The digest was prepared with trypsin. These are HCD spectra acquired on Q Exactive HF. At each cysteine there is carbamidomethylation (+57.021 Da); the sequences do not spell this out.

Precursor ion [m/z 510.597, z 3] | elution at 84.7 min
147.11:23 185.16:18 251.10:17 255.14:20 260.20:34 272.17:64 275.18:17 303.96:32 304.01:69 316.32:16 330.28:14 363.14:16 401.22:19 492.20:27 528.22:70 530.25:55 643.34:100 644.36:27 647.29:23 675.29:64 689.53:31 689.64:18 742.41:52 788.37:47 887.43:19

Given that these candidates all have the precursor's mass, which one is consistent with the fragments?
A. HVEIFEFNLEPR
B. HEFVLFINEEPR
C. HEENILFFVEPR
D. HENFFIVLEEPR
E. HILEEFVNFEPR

D = HENFFIVLEEPR. The b and y ions that match come to 2 for A, 3 for B, 2 for C, 9 for D and 2 for E.

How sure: 99%
Assigned peaks: 255.14 = y(2)-NH3; 272.17 = y(2); 363.14 = b(3)-H2O; 401.22 = y(3); 528.22 = b(4); 530.25 = y(4); 643.34 = y(5); 647.29 = a(5); 675.29 = b(5); 742.41 = y(6); 788.37 = b(6); 887.43 = b(7)